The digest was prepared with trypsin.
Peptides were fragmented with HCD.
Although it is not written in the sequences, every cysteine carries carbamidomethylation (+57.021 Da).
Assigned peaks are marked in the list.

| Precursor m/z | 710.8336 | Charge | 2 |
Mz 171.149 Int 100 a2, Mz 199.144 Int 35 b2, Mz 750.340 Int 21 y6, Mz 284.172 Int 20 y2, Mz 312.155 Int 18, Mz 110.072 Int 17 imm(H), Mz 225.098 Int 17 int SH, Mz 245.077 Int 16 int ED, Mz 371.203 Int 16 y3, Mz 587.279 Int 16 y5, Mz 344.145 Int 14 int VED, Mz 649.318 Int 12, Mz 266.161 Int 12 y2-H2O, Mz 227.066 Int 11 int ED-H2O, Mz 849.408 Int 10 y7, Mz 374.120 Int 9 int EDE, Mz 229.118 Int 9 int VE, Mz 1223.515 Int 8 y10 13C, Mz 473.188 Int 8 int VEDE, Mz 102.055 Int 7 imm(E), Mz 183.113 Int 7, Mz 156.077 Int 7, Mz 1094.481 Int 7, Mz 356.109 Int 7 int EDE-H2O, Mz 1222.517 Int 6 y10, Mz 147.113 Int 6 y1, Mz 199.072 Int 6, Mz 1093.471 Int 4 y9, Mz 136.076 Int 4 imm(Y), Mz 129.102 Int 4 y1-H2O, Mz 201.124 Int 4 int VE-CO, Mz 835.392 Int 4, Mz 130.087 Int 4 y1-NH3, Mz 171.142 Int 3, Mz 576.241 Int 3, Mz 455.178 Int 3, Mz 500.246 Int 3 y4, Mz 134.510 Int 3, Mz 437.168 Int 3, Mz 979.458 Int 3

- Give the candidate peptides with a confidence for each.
  VVEDEVYSESHK
Match confidence: almost certain

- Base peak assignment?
  m/z 171.149 = a2; the first 2 residues (VV), charge 1+, minus CO.